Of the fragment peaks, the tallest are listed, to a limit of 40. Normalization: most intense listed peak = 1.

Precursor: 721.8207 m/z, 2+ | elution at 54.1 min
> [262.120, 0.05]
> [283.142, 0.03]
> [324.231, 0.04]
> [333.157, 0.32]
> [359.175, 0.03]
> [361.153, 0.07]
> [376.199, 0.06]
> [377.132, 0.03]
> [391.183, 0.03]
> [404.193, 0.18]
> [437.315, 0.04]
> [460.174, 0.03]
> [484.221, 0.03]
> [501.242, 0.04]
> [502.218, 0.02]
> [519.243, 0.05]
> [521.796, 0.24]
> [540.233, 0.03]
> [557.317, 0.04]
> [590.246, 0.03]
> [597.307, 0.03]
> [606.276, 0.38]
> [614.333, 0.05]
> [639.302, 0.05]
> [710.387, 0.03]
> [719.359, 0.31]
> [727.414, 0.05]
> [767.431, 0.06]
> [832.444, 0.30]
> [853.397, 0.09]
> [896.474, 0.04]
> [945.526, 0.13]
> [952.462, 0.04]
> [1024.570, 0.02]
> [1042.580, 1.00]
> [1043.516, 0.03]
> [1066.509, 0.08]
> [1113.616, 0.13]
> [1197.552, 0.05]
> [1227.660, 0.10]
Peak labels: 853.397 y7, 1066.509 y9, 639.302 y5, 1197.552 y10, 952.462 y8, 377.132 b3, 540.233 y4, 590.246 b5
Peptide: NMMNVDVVDDYK
Estimated probability: 90%
Elemental formula: C60H95N15O22S2
Mass error: +3.5 ppm
Bond coverage: 6 of 11
Neutral mass: 1441.627 Da
Residues the ladder does not order: N1-M2, D6-V7, D9-K12

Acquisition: The sample material stems from Adineta vaga. Experimental condition: material: whole animal soluble protein extract. Proteolysis: trypsin. Instrument: timsTOF Pro.